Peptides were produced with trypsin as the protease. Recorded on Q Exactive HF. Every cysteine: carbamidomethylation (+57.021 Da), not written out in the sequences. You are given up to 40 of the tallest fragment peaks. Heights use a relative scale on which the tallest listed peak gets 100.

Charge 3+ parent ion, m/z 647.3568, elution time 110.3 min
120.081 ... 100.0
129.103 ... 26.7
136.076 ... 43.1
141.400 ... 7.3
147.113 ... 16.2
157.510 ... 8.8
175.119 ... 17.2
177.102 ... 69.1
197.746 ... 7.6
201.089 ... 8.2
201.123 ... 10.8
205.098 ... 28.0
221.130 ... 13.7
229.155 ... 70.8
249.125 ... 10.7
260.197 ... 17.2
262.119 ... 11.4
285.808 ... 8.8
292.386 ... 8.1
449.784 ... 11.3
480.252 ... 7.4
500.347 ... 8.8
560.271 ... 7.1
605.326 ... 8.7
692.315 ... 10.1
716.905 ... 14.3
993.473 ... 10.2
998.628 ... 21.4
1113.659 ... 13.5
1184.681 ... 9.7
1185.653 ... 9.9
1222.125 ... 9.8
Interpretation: GFGFVTFADPSKVDLVLK (0.90)
PTMs: none; Theoretical neutral mass: 1939.0455 Da; Share of listed intensity explained: 56%; Measured neutral mass: 1939.049 Da
Identified fragments:
ion	m/z
imm F	120.08
a2	177.10
b2	205.10
y1-H2O	129.10
y9	998.63
y2	260.20
y1	147.11
y13^2+	716.91
internal TF-CO	221.13
y10	1113.66
b3	262.12
internal VT	201.12
internal TF	249.13